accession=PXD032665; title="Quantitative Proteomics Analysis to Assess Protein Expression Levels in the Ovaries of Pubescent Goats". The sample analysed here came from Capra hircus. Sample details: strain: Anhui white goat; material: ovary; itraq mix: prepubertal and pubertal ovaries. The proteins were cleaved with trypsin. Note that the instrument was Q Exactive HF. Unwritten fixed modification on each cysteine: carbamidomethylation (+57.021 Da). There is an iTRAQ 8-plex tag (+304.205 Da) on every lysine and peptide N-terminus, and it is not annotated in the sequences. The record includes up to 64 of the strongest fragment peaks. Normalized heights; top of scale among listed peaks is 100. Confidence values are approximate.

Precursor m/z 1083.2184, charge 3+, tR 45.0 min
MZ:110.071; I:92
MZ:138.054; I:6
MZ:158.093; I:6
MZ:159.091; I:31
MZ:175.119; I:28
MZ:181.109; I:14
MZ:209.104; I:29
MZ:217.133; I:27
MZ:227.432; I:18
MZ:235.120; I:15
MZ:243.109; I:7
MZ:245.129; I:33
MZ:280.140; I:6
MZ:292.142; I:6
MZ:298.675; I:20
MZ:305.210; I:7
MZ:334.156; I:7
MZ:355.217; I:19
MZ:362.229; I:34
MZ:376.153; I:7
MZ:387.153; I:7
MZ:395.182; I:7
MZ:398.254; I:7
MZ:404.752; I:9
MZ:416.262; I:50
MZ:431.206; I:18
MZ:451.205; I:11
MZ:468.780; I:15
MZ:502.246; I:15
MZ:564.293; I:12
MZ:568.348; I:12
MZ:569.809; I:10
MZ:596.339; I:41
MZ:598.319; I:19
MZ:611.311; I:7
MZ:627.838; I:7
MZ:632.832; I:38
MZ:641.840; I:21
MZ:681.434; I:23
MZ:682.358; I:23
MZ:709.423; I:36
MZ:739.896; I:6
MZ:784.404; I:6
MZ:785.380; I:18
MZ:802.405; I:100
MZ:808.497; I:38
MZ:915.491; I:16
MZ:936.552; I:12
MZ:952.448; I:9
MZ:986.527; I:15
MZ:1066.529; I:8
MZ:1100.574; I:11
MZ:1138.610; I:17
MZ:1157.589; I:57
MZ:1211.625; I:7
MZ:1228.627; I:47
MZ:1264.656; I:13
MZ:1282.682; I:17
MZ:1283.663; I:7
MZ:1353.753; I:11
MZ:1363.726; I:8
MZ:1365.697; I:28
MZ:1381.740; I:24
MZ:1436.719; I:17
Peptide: GPHLVQSDGSVPFWAHAGNAIPSSDQIR, confident, 99%
Mods: only the fixed ones
Elemental formula: C137[13C]7H219N42[15N]O43
Theoretical neutral mass: 3246.6477 Da
Precursor mass error: -4.4 ppm
Matched intensity: 90%
Bond coverage: 20 of 27
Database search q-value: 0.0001
Neutral mass: 3246.633 Da
Ions assigned:
175.119 y1
416.262 y3
802.405 y7
915.491 y8
986.527 y9
1100.574 y10
1157.589 y11
1228.627 y12
1365.697 y13
1436.719 y14
362.229 b1
596.339 b3
298.675 b3(2+)
709.423 b4
355.217 b4(2+)
808.497 b5
404.752 b5(2+)
936.552 b6
468.780 b6(2+)
1138.610 b8
569.809 b8(2+)
598.319 b9(2+)
1282.682 b10
641.840 b10(2+)
1381.740 b11
739.896 b12(2+)
158.093 y1-NH3
784.404 y7-H2O
785.380 y7-NH3
1264.656 b10-H2O
632.832 b10-H2O(2+)
1363.726 b11-H2O
682.358 b11-H2O(2+)
568.348 a3
681.434 a4
181.109 int(AH-CO)
209.104 int(AH)
217.133 int(PF-CO)
235.120 int(PH)
243.109 int(AGN)
245.129 int(PF)
280.140 int(AHA)
334.156 int(FW)
387.153 int(PSSD)
395.182 int(WAH)
431.206 int(PFW)
502.246 int(PFWA)
110.071 H immonium
159.091 W immonium
305.210 whole tag